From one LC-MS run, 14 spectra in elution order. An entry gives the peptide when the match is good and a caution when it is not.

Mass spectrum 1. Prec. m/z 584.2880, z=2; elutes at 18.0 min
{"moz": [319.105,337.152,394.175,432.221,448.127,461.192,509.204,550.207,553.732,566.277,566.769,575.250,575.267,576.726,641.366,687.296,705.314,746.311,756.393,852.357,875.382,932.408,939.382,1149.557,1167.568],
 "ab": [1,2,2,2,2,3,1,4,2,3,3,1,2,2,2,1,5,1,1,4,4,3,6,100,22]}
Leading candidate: not identified

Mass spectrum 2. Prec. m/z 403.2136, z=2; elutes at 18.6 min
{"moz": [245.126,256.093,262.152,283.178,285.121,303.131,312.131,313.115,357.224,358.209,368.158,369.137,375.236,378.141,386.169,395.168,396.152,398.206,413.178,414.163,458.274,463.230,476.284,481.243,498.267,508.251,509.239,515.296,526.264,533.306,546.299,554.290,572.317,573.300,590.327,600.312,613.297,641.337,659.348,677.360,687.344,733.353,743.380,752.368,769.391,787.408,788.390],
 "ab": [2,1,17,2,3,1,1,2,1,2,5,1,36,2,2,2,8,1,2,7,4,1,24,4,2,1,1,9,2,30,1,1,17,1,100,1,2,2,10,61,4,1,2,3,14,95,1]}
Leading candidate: QSGGTISR - almost certain, 99%
Mass error: +4.5 ppm
Share of listed intensity explained: 68%
Fragment annotation: {"y2 +SR": 262.152, "y3 +I": 375.236, "y4 +T": 476.284, "y5 +G": 533.306, "y6 +G": 590.327, "y7 +S": 677.360, "y3-H2O": 357.224, "y3-NH3": 358.209, "y4-H2O": 458.274, "y5-H2O": 515.296, "y6-H2O": 572.317, "y6-NH3": 573.300, "y7-H2O": 659.348, "b3-NH3": 256.093, "b4-H2O": 312.131, "b4-NH3": 313.115, "b5-H2O": 413.178, "b5-NH3": 414.163, "b6-H2O": 526.264, "b7-H2O": 613.297, "a3": 245.126, "int. SGGT": 303.131}

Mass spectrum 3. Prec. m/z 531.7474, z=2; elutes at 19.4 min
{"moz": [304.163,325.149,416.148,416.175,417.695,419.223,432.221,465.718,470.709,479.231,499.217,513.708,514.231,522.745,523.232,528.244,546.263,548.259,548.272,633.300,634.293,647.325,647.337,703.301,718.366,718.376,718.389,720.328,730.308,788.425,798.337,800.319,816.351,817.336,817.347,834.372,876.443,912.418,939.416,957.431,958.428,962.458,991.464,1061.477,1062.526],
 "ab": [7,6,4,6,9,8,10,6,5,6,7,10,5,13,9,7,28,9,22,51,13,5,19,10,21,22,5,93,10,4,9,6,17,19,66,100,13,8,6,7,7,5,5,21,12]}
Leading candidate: DLNSSNQER - almost certain, 98%
Mass error: +6.1 ppm
Share of listed intensity explained: 60%
Fragment annotation: {"y2 +ER": 304.163, "y3 +Q": 432.221, "y4 +N": 546.263, "y5 +S": 633.300, "y6 +S": 720.328, "y7 +N": 834.372, "y7++": 417.695, "y4-H2O": 528.244, "y6-NH3": 703.301, "y7-H2O": 816.351, "y7-NH3": 817.347, "y8-NH3++": 465.718, "b3-H2O": 325.149, "b5-H2O": 499.217, "precursor-H2O++": 522.745, "precursor-NH3++": 523.232}

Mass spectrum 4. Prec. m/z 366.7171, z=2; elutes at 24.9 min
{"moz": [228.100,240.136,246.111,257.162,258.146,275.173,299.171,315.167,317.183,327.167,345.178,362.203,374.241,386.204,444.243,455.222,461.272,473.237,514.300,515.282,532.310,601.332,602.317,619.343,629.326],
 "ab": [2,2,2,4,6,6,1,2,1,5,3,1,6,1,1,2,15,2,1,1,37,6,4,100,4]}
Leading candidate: LSASVQK - highly likely, 95%
Mass error: +2.6 ppm
Share of listed intensity explained: 91%
Fragment annotation: {"y2 +QK": 275.173, "y3 +V": 374.241, "y4 +S": 461.272, "y5 +A": 532.310, "y6 +S": 619.343, "y2-H2O": 257.162, "y2-NH3": 258.146, "y4-NH3": 444.243, "y5-H2O": 514.300, "y5-NH3": 515.282, "y6-H2O": 601.332, "y6-NH3": 602.317, "int. SAS-H2O": 228.100, "int. SAS": 246.111, "int. SVQ": 315.167, "int. SASV": 345.178, "int. ASVQ": 386.204}

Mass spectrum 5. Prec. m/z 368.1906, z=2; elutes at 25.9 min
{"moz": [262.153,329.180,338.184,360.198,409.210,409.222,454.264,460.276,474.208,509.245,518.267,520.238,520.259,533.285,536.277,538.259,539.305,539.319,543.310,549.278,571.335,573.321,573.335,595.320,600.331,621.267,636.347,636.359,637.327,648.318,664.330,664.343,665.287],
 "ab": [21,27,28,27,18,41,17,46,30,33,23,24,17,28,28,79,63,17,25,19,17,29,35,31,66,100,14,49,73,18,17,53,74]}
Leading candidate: none found

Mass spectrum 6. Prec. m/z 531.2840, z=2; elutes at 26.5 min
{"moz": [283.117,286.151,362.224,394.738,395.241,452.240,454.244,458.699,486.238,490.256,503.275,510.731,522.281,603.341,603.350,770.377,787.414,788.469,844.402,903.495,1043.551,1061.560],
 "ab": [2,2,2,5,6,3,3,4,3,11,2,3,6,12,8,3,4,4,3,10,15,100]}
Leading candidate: GTDGKLEVSR - highly likely, 90%
Mass error: +2.0 ppm
Share of listed intensity explained: 63%
Fragment annotation: {"y5": 603.350, "y7 +GK": 788.469, "y7++": 394.738, "y8 +D": 903.495, "precursor-H2O++": 522.281, "precursor": 1061.560}

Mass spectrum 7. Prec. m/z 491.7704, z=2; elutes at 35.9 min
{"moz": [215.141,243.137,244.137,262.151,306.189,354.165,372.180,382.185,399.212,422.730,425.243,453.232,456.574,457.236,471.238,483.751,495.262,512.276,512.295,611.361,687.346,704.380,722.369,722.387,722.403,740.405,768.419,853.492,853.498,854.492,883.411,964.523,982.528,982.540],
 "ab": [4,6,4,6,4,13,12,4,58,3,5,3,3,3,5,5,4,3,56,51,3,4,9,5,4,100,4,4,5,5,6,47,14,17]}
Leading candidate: ELEVHISR - less likely, 35%; anything else - more likely than not, 65%
Fragment annotation: {"y2 +SR": 262.151, "y4 +HI": 512.295, "y5 +V": 611.361, "y5++": 306.189, "y6 +E": 740.405, "y7 +L": 853.492, "b2 +EL": 243.137, "b3 +E": 372.180, "b4 +V": 471.238, "y2-H2O": 244.137, "y4-NH3": 495.262, "y6-H2O": 722.387, "b3-H2O": 354.165, "b4-H2O": 453.232, "a2": 215.141, "precursor": 982.528}

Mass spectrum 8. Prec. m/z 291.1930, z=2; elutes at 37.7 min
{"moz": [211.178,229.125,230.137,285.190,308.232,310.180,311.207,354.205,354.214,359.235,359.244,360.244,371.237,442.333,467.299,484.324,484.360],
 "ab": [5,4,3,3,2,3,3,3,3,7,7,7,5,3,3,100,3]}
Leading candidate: unassigned

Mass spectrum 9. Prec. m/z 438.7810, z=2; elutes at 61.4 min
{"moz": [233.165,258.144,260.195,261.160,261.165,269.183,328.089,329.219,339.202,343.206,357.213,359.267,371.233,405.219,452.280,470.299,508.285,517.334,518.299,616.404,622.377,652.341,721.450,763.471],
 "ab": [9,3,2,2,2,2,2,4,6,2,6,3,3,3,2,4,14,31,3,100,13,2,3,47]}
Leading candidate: LFVGTVIK - highly likely, 85%; anything else - less likely, 15%
Mass error: -0.7 ppm
Share of listed intensity explained: 77%
Fragment annotation: {"y2 +IK": 260.195, "y3 +V": 359.267, "y5 +GT": 517.334, "y6 +V": 616.404, "y7 +F": 763.471, "b2 +LF": 261.160, "b5 +VGT": 518.299, "a2": 233.165, "int. VGT": 258.144, "int. VGTV": 357.213}

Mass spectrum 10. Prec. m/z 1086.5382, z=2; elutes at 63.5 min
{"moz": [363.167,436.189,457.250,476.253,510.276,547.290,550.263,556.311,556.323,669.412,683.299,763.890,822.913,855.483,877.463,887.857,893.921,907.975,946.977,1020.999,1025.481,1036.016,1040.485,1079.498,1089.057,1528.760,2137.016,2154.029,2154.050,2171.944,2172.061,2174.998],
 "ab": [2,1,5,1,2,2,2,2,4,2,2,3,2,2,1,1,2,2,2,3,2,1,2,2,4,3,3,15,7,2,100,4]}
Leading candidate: QYALADNNNGQQWIVGQPR - highly likely, 90%
Mass error: +5.1 ppm
Share of listed intensity explained: 63%
Fragment annotation: {"y4": 457.250, "y5 +V": 556.323, "y6 +I": 669.412, "y7 +W": 855.483, "y9++ +QQ": 556.311, "b3 +QYA": 363.167, "b4 +L": 476.253, "b5 +A": 547.290, "precursor": 2172.061}

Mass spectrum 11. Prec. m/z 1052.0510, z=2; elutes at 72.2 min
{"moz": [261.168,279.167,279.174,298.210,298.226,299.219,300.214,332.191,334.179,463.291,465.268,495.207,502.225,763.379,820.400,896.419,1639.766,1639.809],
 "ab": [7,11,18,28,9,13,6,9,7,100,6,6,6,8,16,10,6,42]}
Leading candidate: no peptide assigned

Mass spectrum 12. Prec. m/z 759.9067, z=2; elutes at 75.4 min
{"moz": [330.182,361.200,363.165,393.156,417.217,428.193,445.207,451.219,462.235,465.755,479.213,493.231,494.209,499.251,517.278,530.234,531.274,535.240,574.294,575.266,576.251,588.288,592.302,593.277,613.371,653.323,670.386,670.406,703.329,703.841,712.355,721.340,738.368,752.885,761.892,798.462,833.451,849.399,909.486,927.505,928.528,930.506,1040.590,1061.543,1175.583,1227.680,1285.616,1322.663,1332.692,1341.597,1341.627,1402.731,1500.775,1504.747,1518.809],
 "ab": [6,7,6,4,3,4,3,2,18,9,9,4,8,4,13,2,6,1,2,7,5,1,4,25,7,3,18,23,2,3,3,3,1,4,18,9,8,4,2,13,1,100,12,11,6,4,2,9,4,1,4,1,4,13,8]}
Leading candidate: VSYELEQPLVWR - almost certain, 98%
Mass error: +7.2 ppm
Share of listed intensity explained: 22%
Fragment annotation: {"y2 +WR": 361.200, "y5 +PLV": 670.406, "y6 +Q": 798.462, "y7 +E": 927.505, "y8 +L": 1040.590, "y10 +YE": 1332.692, "b4": 479.213, "b5 +L": 592.302, "b6 +E": 721.340, "b7 +Q": 849.399, "y7-H2O": 909.486, "b6-H2O": 703.329, "a4": 451.219, "int. SYEL": 493.231, "int. YELE": 535.240}

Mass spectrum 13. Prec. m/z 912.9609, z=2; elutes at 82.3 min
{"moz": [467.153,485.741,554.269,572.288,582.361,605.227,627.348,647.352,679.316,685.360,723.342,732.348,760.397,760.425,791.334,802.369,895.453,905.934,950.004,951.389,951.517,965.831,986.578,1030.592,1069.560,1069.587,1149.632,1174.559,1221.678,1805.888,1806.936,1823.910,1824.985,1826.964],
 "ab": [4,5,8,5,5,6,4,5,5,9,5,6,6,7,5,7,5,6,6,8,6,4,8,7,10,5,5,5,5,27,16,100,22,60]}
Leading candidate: unknown

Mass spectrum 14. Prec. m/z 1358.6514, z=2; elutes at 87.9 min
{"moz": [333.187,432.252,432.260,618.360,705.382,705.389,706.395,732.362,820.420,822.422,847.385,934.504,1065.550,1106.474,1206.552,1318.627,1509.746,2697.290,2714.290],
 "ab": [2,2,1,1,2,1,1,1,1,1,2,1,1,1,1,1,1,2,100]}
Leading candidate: unidentified

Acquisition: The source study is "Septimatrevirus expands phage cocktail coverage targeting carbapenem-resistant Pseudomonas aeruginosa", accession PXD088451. Digestion protease: trypsin. Measured on timsTOF HT.